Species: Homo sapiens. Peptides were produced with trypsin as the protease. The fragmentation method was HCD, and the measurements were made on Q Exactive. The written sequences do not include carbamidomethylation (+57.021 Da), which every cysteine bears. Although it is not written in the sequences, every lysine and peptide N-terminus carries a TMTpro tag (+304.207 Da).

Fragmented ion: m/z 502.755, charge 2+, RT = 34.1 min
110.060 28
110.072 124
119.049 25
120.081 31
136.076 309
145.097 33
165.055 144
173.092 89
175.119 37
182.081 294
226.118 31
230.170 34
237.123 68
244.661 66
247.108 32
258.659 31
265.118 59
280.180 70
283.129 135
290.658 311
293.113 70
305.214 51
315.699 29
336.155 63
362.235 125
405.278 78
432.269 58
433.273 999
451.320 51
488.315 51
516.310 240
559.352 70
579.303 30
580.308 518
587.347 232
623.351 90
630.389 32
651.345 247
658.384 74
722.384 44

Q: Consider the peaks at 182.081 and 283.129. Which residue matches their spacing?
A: The gap comes to 101.048. The residue that fits is threonine (T), residue mass 101.048.

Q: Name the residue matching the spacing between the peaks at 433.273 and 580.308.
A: Observed difference: 147.035. Matching residue: methionine (M) with oxidation. Residue mass: 147.035.

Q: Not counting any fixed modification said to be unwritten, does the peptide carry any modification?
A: Yes, record oxidation on M3.

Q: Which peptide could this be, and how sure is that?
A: GAM(+15.99)AATY (99%)

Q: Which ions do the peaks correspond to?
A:
433.273	b2
580.308	b3
136.076	imm Y
182.081	y1
651.345	b4
516.310	b3-CH4SO
587.347	b4-CH4SO
283.129	y2
362.235	b1
623.351	a4
173.092	internal-AT
405.278	a2
658.384	b5-CH4SO
336.155	y3-H2O
265.118	y2-H2O
305.214	whole tag
722.384	b5
145.097	internal-AT-CO

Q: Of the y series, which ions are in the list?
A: y1 and y2.